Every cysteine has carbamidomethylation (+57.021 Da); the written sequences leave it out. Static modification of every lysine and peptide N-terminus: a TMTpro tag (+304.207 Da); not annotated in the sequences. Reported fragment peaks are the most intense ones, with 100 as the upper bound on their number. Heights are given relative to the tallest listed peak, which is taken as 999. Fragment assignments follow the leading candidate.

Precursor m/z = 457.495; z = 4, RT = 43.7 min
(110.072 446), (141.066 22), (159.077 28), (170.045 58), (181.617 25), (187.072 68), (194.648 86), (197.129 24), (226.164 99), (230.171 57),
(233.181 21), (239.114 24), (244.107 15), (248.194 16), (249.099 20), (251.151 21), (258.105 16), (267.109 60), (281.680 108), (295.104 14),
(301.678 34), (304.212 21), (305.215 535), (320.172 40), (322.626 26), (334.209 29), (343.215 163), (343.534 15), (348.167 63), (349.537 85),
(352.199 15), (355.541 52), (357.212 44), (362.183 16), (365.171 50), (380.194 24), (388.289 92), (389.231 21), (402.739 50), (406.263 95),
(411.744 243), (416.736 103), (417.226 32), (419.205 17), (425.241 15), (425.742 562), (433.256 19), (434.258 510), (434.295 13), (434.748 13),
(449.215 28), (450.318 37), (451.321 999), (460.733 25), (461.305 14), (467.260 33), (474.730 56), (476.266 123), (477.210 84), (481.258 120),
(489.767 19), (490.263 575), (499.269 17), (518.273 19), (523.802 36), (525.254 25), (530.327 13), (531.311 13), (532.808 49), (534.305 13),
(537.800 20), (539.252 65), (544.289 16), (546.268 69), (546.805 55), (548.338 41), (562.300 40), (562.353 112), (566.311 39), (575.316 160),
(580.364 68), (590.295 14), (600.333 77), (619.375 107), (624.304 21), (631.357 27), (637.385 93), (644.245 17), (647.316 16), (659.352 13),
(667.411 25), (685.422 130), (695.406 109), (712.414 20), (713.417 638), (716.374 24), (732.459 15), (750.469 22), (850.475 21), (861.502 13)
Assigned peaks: y(1) (451.321); y(1) 2+ (226.164); y(2) (580.364); y(3) (637.385); y(4) (750.469); b(1) (434.258); b(2) (531.311); b(5) 2+ (474.730); b(6) 2+ (539.252); b(8) 2+ (624.304); y(1)-NH3 (434.295); y(2)-H2O (562.353); y(2)-H2O 2+ (281.680); y(3)-H2O (619.375); y(4)-H2O (732.459); y(5)-H2O (861.502); b(3)-H3PO4 (600.333); b(4)-H3PO4 (713.417); b(5)-H3PO4 (850.475); b(5)-H3PO4 2+ (425.742); b(6)-H3PO4 2+ (490.263); b(7)-H3PO4 2+ (546.805); b(8)-H3PO4 2+ (575.316); a(1) (406.263); int(GE-CO) (159.077); int(GE) (187.072); int(HE-CO) (239.114); int(HE-H2O) (249.099); int(LH) (251.151); int(HE) (267.109); int(LHE-H2O) (362.183); int(LHE) (380.194); int(PS[+79.9663]LHE) (644.245); H immonium (110.072); whole tag (305.215)
Candidates, best first:
- EPS[+79.9663]LHEIGEK [99%]
PTMs: phosphorylation on S3 | Molecular formula: C65[13C]14H130N15[15N]4O27P | Calculated monoisotopic mass: 1825.9472 Da | Bond coverage: 7 of 9 | Species: Mus musculus | Residues the ladder does not order: S3-H5

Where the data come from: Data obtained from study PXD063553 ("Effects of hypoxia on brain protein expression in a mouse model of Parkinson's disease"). Organism(s): Mus musculus. Substantia nigra lysed in urea/SDS EPPS buffer, reduced, alkylated, SP3 cleanup, Lys-C/trypsin digestion, TMTpro labelling and pooling; Fe-NTA phosphopeptide enrichment, flow-through for total proteome with basic reversed-phase fractionation; Orbitrap Fusion Lumos/Eclipse LC-MS/MS. Recorded for this sample: strain: C57BL/6J; material: substantia nigra; extract: phosphopeptide enrichment (Fe-NTA); method: TMTpro multiplex, Orbitrap LC-MS/MS; mixed conditions: alpha-synuclein monomer or preformed fibril injection, normoxia (21% oxygen) or hypoxia (11% oxygen). The proteins were cleaved with trypsin. Fragmentation = HCD.